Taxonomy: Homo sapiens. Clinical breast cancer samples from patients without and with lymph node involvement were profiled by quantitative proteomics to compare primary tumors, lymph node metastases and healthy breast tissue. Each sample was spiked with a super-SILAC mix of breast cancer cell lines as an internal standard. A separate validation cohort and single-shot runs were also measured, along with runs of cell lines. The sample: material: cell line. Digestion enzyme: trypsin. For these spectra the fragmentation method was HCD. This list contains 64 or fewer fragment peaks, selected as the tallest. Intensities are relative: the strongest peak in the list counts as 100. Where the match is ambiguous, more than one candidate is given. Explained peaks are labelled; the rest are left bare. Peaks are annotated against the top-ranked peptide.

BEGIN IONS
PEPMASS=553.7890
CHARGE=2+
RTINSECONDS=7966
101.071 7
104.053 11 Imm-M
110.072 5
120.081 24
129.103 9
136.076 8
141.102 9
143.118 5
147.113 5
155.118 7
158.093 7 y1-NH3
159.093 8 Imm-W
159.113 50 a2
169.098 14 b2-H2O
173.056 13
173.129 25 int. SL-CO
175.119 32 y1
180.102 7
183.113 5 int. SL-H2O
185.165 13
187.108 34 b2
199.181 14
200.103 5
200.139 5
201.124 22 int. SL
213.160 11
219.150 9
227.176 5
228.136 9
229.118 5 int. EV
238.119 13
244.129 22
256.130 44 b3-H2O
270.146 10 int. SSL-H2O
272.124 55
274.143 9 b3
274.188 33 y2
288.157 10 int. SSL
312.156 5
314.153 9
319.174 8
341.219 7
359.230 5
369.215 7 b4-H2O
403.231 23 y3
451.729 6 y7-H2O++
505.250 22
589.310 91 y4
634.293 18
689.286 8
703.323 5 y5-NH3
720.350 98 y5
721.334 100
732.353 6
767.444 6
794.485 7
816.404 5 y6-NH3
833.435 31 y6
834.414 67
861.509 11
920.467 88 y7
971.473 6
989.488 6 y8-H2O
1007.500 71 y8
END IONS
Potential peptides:
1. VSSLMWEVR | 0.99
PTMs: none | Formula: C49H79N13O14S | Monoisotopic mass: 1105.5590 Da | Cleavages seen: 8 of 8 | Species: Homo sapiens | Order taken from the database: none